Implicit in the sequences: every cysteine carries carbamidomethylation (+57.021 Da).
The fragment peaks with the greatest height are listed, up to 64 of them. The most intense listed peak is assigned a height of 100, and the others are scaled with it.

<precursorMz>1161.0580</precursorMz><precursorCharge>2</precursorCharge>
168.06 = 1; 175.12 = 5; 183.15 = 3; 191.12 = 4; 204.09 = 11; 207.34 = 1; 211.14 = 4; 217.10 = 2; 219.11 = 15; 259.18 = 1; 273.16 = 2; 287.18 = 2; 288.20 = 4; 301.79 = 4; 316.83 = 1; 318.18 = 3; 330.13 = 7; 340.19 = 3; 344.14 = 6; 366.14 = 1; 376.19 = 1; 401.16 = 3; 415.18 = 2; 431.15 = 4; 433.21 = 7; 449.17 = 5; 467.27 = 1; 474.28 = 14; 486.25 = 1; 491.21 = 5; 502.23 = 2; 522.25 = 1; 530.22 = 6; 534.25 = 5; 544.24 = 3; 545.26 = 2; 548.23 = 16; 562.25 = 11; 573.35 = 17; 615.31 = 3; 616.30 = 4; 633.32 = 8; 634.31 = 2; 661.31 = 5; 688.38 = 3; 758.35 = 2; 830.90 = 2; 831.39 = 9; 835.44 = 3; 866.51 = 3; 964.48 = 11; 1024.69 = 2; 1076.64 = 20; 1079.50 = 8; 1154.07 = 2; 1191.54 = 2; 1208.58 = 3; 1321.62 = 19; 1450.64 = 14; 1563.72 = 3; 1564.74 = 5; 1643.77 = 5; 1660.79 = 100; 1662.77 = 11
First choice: FAVDDIPLENQDEFDVWLR
Confidence: 99%
Molecular formula: C106H153N25O34
Monoisotopic mass: 2320.1012 Da
Intensity explained: 70%
Bonds covered: 16 of 18
Protein: Phospholipid/glycerol acyltransferase domain-containing protein (SMACR_05137, A0A8S8ZN09)
Residues: 335-353
Taxon: Sordaria macrospora
Observed mass: 2320.101 Da
Stretches of unproven order: F1-A2, N10-Q11
Peaks accounted for: 175.12 is y1, 288.20 is y2, 474.28 is y3, 573.35 is y4, 688.38 is y5, 835.44 is y6, 964.48 is y7, 1079.50 is y8, 1321.62 is y10, 1450.64 is y11, 1563.72 is y12, 1660.79 is y13, 830.90 is y13²⁺, 219.11 is b2, 318.18 is b3, 433.21 is b4, 548.23 is b5, 661.31 is b6, 758.35 is b7, 1643.77 is y13-NH3, 530.22 is b5-H2O, 191.12 is a2, 633.32 is a6, 183.15 is internal IP-CO, 211.14 is internal IP, 330.13 is internal VDD, 340.19 is internal PLE, 344.14 is internal DDI, 401.16 is internal AVDD, 491.21 is internal EFDV

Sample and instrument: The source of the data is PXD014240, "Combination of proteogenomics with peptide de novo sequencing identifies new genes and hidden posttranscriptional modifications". This one is from Sordaria macrospora. Recorded for this sample: strain: R19027 (wild type); genotype: wild type; genome: PRJNA391581; material: mycelium; time: 7 days; medium: BMM liquid medium; method: trypsin digestion, pH 8. Digested with trypsin.